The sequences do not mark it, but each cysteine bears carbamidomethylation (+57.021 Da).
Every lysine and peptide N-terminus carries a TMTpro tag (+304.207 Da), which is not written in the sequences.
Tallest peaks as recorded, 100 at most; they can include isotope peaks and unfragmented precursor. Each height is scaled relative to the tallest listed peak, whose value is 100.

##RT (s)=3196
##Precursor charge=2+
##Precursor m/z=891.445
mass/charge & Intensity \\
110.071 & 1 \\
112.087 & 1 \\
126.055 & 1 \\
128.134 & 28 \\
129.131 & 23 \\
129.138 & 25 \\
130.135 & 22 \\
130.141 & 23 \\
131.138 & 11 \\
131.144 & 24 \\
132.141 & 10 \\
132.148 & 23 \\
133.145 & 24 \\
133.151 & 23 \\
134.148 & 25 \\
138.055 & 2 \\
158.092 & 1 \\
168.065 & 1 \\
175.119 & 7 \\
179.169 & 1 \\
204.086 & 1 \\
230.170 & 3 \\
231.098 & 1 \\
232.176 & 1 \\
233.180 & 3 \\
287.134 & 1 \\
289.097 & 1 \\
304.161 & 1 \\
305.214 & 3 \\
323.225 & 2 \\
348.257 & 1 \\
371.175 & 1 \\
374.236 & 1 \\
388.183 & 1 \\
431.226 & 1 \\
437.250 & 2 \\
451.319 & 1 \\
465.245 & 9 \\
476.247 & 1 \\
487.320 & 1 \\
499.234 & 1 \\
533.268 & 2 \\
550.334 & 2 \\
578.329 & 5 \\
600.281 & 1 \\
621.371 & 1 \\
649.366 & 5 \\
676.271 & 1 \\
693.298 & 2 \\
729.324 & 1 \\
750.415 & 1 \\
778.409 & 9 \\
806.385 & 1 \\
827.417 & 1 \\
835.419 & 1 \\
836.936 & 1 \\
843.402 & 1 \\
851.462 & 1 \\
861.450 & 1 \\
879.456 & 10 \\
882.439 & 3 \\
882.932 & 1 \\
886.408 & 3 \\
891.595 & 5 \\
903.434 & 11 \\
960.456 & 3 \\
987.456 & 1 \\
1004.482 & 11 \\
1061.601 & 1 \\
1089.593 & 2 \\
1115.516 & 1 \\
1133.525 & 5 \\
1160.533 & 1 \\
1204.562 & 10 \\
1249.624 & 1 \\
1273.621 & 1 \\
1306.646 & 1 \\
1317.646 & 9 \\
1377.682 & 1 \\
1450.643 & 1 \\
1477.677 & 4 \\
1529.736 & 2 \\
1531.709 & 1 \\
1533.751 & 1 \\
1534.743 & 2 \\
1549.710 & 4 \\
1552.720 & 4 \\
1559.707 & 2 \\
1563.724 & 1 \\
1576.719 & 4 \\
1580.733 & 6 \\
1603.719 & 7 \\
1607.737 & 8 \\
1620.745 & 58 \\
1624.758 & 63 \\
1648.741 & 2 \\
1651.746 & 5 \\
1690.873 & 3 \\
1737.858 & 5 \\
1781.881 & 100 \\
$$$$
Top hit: CLAETPLCGATER (high)
Modifications: only the fixed ones; Calculated monoisotopic mass: 1780.8772 Da; Bonds covered: 12 of 12; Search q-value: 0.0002; Protein's organism: Rattus norvegicus; Measured neutral mass: 1780.875 Da
Identified fragments: 175.119 y1, 304.161 y2, 476.247 y4, 533.268 y5, 693.298 y6, 806.385 y7, 903.434 y8, 1004.482 y9, 1133.525 y10, 1204.562 y11, 1317.646 y12, 465.245 b1, 578.329 b2, 649.366 b3, 778.409 b4, 879.456 b5, 1089.593 b7, 1249.624 b8, 1306.646 b9, 1377.682 b10, 158.092 y1-NH3, 287.134 y2-NH3, 388.183 y3-NH3, 676.271 y6-NH3, 886.408 y8-NH3, 987.456 y9-NH3, 1115.516 y10-H2O, 861.450 b5-H2O, 437.250 a1, 550.334 a2, 621.371 a3, 750.415 a4, 851.462 a5, 1061.601 a7, 882.439 precursor-H2O++, 1781.881 precursor, 289.097 internal CGA, 371.175 internal PLC, 499.234 internal PLCGA, 600.281 internal PLCGAT, 112.087 immonium R-NH3, 305.214 whole tag, 128.134 reporter ion, 129.131 reporter ion, 129.138 reporter ion, 130.135 reporter ion, 130.141 reporter ion, 131.138 reporter ion, 131.144 reporter ion, 132.141 reporter ion, 132.148 reporter ion, 133.145 reporter ion, 133.151 reporter ion, 134.148 reporter ion

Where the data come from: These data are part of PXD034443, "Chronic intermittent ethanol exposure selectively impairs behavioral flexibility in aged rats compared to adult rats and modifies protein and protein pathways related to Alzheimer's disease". The sample was taken from Rattus norvegicus. Sample conditions: material: hippocampus; time: aged (70 weeks old at start); tmt mix: ethanol gavage and water gavage rats; fraction: 20. The enzyme used for digestion was trypsin. Mass spectrometer: Q Exactive HF.